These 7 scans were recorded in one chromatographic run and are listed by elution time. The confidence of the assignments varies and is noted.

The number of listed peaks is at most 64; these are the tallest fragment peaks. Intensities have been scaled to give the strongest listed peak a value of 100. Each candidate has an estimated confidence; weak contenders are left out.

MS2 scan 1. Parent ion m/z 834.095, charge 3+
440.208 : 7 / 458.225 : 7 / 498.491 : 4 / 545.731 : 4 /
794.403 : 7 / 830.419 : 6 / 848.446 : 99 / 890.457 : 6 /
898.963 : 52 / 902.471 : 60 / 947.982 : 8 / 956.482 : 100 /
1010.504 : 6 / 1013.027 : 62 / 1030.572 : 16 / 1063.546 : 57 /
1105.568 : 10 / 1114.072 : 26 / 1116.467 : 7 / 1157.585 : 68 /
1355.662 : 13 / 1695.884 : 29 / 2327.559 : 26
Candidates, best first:
* SVSTTLDTPATASTHKPFPAEVSR: probable, 90%
Matched intensity: 89%; Termini: one end was not made by the enzyme
Peak identities:
902.47  y8
1030.57  y9
898.96  y17 2+
956.48  y18 2+
1013.03  y19 2+
1063.55  y20 2+
1114.07  y21 2+
1157.59  y22 2+
1695.88  b17
848.45  b17 2+
890.46  y17-NH3 2+
947.98  y18-NH3 2+
1105.57  y21-NH3 2+
458.23  b5-H2O

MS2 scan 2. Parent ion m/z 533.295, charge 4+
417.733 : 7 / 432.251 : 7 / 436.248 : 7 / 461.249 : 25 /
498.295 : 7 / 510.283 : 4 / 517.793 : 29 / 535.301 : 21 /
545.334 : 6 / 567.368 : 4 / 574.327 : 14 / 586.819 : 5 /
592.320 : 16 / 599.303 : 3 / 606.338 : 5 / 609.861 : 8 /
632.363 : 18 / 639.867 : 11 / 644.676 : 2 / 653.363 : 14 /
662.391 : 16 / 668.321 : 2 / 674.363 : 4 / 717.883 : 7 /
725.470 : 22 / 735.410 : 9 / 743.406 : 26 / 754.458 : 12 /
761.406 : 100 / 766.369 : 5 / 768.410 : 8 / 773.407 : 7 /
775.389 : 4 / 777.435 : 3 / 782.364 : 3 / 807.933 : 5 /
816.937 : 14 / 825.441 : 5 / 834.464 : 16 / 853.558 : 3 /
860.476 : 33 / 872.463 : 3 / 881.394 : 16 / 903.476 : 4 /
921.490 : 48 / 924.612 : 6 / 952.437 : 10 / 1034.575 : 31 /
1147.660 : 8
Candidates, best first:
* VIGVEPTESAILSGGK[Carbamidomethyl]PGPHK: uncertain, 40%
* VIGVEPTESAILSGGKPGPH[Carbamidomethyl]K: outside chance, 25%
Too few site-determining ions to place the modification firmly.
Peak identities, assuming the first:
535.30  y5
777.44  y7
834.46  y8
417.73  y8 2+
921.49  y9
461.25  y9 2+
1034.58  y10
517.79  y10 2+
1147.66  y11
574.33  y11 2+
609.86  y12 2+
653.36  y13 2+
717.88  y14 2+
768.41  y15 2+
816.94  y16 2+
498.30  b5
825.44  b8
903.48  y9-H2O
807.93  y16-H2O 2+
872.46  y17-H2O 2+
599.30  internal PTESAI

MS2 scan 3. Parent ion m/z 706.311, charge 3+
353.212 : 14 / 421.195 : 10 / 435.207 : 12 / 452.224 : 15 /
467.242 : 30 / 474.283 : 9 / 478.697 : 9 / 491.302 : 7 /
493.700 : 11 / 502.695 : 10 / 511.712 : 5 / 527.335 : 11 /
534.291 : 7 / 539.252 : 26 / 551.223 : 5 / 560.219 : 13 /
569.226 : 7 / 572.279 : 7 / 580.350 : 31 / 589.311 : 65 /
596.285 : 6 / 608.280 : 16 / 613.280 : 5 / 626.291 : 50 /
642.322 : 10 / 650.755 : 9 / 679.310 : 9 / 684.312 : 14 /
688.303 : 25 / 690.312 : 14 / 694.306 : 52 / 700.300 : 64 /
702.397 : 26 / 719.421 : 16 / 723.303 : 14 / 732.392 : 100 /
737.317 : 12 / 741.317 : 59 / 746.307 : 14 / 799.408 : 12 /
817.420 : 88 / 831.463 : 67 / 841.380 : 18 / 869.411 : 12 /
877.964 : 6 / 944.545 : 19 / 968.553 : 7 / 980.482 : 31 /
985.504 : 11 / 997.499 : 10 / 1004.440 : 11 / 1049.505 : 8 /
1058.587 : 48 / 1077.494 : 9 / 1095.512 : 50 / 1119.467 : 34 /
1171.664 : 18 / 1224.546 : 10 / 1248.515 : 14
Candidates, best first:
* RIGFDLDYDEKDSSYNR, carrying an aluminium ion in place of three protons (+23.958 Da) at an undetermined site: probable, 90%
Peak identities:
452.22  y3
539.25  y4
626.29  y5
741.32  y6
869.41  y7
435.21  y7 2+
511.71  y8 2+
569.23  y9 2+
650.76  y10 2+
474.28  b4
589.31  b5
702.40  b6
817.42  b7
980.48  b8
1095.51  b9
1248.52  b10
608.28  y5-H2O
723.30  y6-H2O
560.22  y9-H2O 2+
572.28  b5-NH3
799.41  b7-H2O
1077.49  b9-H2O
737.32  b12-H2O 2+
700.30  precursor-H2O 3+

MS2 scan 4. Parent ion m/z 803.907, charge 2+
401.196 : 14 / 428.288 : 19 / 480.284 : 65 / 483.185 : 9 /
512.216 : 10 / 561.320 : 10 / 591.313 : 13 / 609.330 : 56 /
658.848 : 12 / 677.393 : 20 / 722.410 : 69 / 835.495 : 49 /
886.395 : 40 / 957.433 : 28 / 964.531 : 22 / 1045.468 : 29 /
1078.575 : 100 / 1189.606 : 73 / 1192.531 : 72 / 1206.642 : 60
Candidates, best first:
* SANQQNEILEYLK[Carbamidomethyl]: uncertain, 50%
* SANQQNEILE[Carbamidomethyl]YLK: outside chance, 15%
Too few site-determining ions to place the modification firmly.
Peak identities, assuming the first:
480.28  y3
609.33  y4
722.41  y5
835.50  y6
964.53  y7
1078.58  y8
1206.64  y9
591.31  y4-H2O
1189.61  y9-NH3
658.85  y10-H2O 2+
512.22  b5-NH3

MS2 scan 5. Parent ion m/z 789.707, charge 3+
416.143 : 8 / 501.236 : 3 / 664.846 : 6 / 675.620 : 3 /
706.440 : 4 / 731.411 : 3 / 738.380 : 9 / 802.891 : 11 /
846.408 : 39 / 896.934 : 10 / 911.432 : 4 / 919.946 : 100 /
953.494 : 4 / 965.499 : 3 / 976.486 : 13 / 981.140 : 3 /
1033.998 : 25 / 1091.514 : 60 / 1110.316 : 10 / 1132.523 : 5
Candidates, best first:
* NADDIFSEFFGVSRPS[Formyl]GPSGPR: outside chance, 10%
* NADDIFSEFFGVSRPSGPS[Formyl]GPR: outside chance, 10%
* NADDIFSEFFGVS[Formyl]RPSGPSGPR: outside chance, 10%
Too few site-determining ions to place the modification firmly.
Peak identities, assuming the first:
664.85  y13 2+
738.38  y14 2+
802.89  y15 2+
846.41  y16 2+
919.95  y17 2+
976.49  y18 2+
1034.00  y19 2+
1091.51  y20 2+
416.14  b4
911.43  y17-NH3 2+

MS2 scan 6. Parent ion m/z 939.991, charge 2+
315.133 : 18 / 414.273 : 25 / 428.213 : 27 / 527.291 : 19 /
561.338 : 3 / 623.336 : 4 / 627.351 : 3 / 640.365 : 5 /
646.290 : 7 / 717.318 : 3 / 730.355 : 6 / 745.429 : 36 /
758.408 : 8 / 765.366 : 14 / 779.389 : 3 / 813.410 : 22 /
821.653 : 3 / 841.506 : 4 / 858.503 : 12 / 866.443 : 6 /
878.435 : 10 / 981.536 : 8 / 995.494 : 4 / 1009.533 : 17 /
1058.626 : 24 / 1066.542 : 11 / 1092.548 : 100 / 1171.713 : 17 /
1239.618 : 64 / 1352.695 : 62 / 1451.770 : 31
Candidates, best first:
* GAE[Carbamidomethyl]LVLFPEGFIGGYPR: outside chance, 20%
* [Carbamidomethyl]-GAELVLFPEGFIGGYPR: outside chance, 15%
Too few site-determining ions to place the modification firmly.
Peak identities, assuming the first:
866.44  y8
995.49  y9
1092.55  y10
1239.62  y11
1352.70  y12
1451.77  y13
315.13  b3
428.21  b4
640.37  b6

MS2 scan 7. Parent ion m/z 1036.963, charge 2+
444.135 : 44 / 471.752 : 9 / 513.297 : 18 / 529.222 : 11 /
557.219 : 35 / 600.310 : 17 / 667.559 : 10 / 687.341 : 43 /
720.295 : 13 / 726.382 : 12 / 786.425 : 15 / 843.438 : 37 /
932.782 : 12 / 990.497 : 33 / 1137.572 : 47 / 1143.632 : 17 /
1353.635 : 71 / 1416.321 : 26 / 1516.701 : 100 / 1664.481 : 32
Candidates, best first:
* [Formyl]-NADDIYSEFFGVSSPSGPR: probable, 85%
Matched intensity: 75%
Peak identities:
600.31  y6
687.34  y7
843.44  y9
990.50  y10
1137.57  y11
1353.64  y13
1516.70  y14
444.14  b4
557.22  b5
720.30  b6
529.22  a5

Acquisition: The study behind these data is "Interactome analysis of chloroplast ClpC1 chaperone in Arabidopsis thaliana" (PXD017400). This sample is of Arabidopsis thaliana origin. In vivo substrate trapping of the chloroplast chaperone CLPC1 in Arabidopsis thaliana. Rosette leaf extracts from plants expressing STREPII-tagged CLPC1 wild type or a Walker B trap mutant were affinity purified and analysed by gel-slice LC-MS/MS to find enriched interactors. The sample: material: rosette leaf, StrepTactin affinity eluate. The digestion used trypsin. The mass spectrometer was Q Exactive.